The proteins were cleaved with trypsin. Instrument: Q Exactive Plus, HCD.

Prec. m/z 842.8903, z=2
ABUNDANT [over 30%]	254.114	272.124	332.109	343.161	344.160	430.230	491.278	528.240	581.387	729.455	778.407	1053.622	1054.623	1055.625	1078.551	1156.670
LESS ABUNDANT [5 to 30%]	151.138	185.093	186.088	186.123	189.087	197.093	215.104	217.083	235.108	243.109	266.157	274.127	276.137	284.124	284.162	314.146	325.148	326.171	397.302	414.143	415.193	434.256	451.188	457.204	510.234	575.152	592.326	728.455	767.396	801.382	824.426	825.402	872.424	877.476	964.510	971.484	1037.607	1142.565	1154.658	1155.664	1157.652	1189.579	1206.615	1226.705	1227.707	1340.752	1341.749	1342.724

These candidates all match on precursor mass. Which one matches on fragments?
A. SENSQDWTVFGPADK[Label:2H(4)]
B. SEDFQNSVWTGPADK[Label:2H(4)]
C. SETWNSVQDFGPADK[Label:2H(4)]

(B)

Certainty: high
Matched peaks: 151.138 y1, 434.256 y4, 491.278 y5, 592.326 y6, 778.407 y7, 877.476 y8, 964.510 y9, 1078.551 y10, 1206.615 y11, 217.083 b2, 332.109 b3, 1189.579 y11-NH3, 189.087 a2, 284.124 int. PAD